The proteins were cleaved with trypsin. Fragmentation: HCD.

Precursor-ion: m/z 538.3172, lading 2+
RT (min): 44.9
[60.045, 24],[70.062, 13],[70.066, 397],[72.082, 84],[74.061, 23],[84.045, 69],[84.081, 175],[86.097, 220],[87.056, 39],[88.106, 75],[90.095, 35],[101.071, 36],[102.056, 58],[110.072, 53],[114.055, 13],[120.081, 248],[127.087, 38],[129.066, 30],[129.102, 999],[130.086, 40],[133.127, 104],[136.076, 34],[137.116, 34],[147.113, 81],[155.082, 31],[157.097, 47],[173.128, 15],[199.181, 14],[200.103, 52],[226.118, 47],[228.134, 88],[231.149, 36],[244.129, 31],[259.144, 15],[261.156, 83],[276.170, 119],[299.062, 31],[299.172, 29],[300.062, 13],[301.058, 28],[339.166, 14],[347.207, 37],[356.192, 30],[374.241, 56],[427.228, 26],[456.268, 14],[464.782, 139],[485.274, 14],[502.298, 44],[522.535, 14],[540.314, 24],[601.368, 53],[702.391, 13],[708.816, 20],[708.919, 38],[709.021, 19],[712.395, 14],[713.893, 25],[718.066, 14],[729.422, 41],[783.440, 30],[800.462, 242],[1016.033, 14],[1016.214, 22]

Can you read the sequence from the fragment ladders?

A precursor at m/z 538.3172 with charge 2+ means a neutral mass of 1074.620 Da.

Here is the y series, read from the C-terminus and starting from water plus a proton (19.018):
y1 147.113: +128.095 = K
y2 261.156: +114.043 = N
y3 374.241: +113.085 = L/I
y4 502.298: +128.057 = Q
y5 601.368: +99.070 = V
y6 729.422: +128.054 = Q
y7 800.462: +71.040 = A
Whole peptide (MH+) minus the last y ion: 275.17 = possibly F + K (order not shown)

b ions, from the N-terminus, starting at a proton (1.007):
b2 276.170: +275.163 = possibly F + K (order not shown)
b3 347.207: +71.037 = A
b ion 702.391: +355.184 = a gap, left open
Remaining mass between the last b ion and MH+ - H2O: 355.23 = a gap, left open

So far the sequence reads <gap 275.163>AQVQLNK, with masses in place of the unread parts. Mass does not tell L from I, so L stands for either.

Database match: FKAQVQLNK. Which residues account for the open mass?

Gap 275.163 -> FK (275.163)
The peptide's calculated mass is 1074.619 Da.

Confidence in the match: confident
Fragment ions: immonium V at 72.082, immonium Q-NH3 at 84.045, immonium K-NH3 at 84.081, immonium L/I at 86.097, immonium N at 87.056, immonium Q at 101.071, immonium F at 120.081, y1-H2O at 129.102, y1-NH3 at 130.086, y1 at 147.113, y2-NH3 at 244.129, b2-NH3 at 259.144, y2 at 261.156, b2 at 276.170, internal AQV at 299.172, b3 at 347.207, internal QVQ at 356.192, y3 at 374.241, internal AQVQ at 427.228, y8-NH3²⁺ at 456.268, y8²⁺ at 464.782, y4-NH3 at 485.274, y4 at 502.298, y5 at 601.368, b6 at 702.391, y6-NH3 at 712.395, y6 at 729.422, y7-NH3 at 783.440, y7 at 800.462